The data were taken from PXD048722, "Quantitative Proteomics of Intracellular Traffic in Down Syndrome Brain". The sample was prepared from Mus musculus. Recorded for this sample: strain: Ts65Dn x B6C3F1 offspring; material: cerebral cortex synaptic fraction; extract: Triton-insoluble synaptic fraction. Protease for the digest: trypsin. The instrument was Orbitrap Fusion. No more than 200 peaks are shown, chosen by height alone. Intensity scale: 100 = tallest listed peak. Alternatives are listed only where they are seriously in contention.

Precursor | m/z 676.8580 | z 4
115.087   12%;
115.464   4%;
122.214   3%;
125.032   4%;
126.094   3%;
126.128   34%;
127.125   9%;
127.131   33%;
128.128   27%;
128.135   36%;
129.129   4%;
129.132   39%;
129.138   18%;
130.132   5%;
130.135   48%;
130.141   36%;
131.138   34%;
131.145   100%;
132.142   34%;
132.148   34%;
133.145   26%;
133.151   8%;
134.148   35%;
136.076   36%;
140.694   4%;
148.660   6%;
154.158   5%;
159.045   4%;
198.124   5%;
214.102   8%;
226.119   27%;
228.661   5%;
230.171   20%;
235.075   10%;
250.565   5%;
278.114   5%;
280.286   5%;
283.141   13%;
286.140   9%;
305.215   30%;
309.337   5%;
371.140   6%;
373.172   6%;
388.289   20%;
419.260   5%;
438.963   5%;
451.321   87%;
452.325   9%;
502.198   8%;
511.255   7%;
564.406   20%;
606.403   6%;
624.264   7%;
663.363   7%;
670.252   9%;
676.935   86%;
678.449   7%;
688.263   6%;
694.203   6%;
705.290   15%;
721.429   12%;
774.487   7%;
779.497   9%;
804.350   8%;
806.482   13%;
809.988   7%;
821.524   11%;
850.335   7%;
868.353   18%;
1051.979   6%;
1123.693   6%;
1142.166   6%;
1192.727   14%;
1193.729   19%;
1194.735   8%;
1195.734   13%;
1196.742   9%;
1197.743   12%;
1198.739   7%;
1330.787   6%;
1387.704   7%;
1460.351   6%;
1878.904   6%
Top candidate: LGDSM(ox)ANYPQGLDDK(tmtpro)TNIK(tmtpro)
Posterior probability: 99%
PTMs: oxidation on M5, a TMTpro tag on K15 and a TMTpro tag on K19
Theoretical neutral mass: 2703.4035 Da
Precursor mass error: -0.2 ppm
Matched intensity: 67%
Cleavages seen: 10 of 18
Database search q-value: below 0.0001
Protein's organism: Mus musculus
What each peak is: 126.128 -> reporter | 127.125 -> reporter | 127.131 -> reporter | 128.128 -> reporter | 128.135 -> reporter | 129.129 -> reporter | 129.132 -> reporter | 129.138 -> reporter | 130.132 -> reporter | 130.135 -> reporter | 130.141 -> reporter | 131.138 -> reporter | 131.145 -> reporter | 132.142 -> reporter | 132.148 -> reporter | 133.145 -> reporter | 133.151 -> reporter | 134.148 -> reporter | 136.076 -> Y immonium | 283.141 -> internal PQG | 286.140 -> b3 | 305.215 -> intact tag | 373.172 -> b4 | 451.321 -> y1 | 452.325 -> y1+i | 502.198 -> b5-H2O | 511.255 -> internal PQGLD | 564.406 -> y2 | 606.403 -> y5(2+) | 663.363 -> internal DDK(tmtpro) | 688.263 -> b7-NH3 | 705.290 -> b7 | 721.429 -> y7(2+) | 779.497 -> y4 | 804.350 -> b8-CH4SO | 806.482 -> y9(2+) | 850.335 -> b8-H2O | 868.353 -> b8